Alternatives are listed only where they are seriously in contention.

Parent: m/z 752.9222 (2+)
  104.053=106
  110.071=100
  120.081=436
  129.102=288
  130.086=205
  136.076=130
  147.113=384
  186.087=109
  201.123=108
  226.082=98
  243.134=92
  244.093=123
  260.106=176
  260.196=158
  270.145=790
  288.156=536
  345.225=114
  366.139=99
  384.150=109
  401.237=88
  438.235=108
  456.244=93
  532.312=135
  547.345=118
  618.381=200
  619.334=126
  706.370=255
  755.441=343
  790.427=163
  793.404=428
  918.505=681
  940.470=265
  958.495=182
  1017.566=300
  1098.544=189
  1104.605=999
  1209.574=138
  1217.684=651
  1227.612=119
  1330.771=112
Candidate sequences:
  SSILSVYHASSIIK | 99%
Modified residues: none
Chemical formula: C68H113N17O21
Calculated monoisotopic mass: 1503.8297 Da
Mass error: +0.1 ppm
Backbone bonds with an ion: 10 of 13
Protein: Dolichyl-diphosphooligosaccharide--protein glycosyltransferase subunit 2 (NEMVEDRAFT_v1g245416, A7SI16)
Residues: 81-94
Observed mass: 1503.830 Da
Stretches of unproven order: S10-I12
Annotation:
147.113 → y1
260.196 → y2
547.345 → y5
618.381 → y6
755.441 → y7
918.505 → y8
1017.566 → y9
1104.605 → y10
1217.684 → y11
1330.771 → y12
288.156 → b3
401.237 → b4
958.495 → b9
129.102 → y1-H2O
130.086 → y1-NH3
270.145 → b3-H2O
201.123 → int. SI
110.071 → immonium H
136.076 → immonium Y

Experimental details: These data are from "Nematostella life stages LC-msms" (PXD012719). Species: Nematostella vectensis. The study compares proteomes, especially toxin abundances, across life stages of the sea anemone Nematostella vectensis. Unfertilized eggs (4 replicates) were re-run separately from other stages to avoid carry-over of abundant adult toxins, and one adult female sample was re-run for comparability with the earlier dataset. Protein digestion was performed with trypsin. Measurements were performed with Q Exactive as the instrument. Fragment m/z values are singly charged equivalents where a charge could be assigned, and as recorded otherwise.